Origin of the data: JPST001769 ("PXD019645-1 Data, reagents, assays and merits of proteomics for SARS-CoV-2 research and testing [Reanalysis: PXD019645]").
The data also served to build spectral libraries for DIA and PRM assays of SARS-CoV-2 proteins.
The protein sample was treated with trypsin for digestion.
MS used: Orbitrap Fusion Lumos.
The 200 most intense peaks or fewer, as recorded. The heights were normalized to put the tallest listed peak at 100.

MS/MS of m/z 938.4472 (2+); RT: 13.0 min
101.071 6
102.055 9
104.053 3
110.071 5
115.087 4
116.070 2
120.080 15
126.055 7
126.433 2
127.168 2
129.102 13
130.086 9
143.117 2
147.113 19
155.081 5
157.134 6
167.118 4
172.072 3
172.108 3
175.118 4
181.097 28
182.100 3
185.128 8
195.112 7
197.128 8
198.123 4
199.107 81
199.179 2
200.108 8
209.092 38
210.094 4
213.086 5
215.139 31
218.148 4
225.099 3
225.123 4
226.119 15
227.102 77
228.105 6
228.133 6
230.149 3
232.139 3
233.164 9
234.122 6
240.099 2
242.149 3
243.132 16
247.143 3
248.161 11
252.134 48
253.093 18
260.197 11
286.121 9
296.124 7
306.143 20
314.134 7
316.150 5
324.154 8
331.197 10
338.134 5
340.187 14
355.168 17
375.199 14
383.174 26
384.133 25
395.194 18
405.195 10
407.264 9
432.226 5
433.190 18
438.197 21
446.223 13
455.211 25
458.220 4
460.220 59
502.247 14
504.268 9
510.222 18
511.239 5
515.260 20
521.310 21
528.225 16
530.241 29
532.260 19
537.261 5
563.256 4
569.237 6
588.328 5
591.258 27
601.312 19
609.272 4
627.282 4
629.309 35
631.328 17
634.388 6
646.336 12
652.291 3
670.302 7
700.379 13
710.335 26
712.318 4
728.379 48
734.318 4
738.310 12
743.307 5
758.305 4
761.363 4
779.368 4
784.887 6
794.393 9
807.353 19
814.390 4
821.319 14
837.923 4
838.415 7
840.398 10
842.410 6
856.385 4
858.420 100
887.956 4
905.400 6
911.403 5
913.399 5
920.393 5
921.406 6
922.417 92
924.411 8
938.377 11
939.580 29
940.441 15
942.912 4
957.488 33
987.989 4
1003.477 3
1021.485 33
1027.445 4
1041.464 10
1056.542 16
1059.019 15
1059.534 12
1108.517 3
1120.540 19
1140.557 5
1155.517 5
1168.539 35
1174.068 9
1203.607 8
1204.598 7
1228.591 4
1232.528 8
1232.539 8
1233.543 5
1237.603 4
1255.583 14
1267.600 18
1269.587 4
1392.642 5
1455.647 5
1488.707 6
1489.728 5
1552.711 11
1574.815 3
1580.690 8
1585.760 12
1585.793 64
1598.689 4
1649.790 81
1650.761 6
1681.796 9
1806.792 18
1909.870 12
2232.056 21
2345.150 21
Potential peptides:
1. EPPPGMFVVPDTVDM(+15.99)TK | 99%
Modified residues: oxidation on M15
Calculated monoisotopic mass: 1874.8794 Da
Mass error: +0.2 ppm
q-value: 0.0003
Measured neutral mass: 1874.880 Da
Order taken from the database: E1-P2, P4-M6, F7-V8, P10-D11
Peaks accounted for:
102.055: a1
104.053: immonium M
120.080: immonium F
129.102: y1-18
130.086: y1-17
147.113: y1
199.107: a2
200.108: a2 isotope
209.092: b2-18
210.094: b2-18 isotope
227.102: b2
228.105: b2 isotope
230.149: y2-18
248.161: y2
252.134: int. PPG
286.121: int. PGM
296.124: int. PDT-18
306.143: b3-18
314.134: int. PDT
316.150: int. DTV
324.154: b3
331.197: y3-64
383.174: int. PPGM
395.194: y3
433.190: int. PGMF
446.223: y4-64
460.220: b5-18
502.247: y9-18(2+)
510.222: y4
511.239: y9(2+)
528.225: int. PDTVD
530.241: int. PPGMF
532.260: int. PGMFV
591.258: b6-18
609.272: b6
629.309: int. PPGMFV
631.328: int. PGMFVV
646.336: y6-64
710.335: y6
761.363: y7-64
807.353: y7-18
858.420: y8-64
905.400: y8-17
922.417: y8
957.488: y9-64
1003.477: y9-18
1021.485: y9
1267.600: b12
1585.793: y15-64
1649.790: y15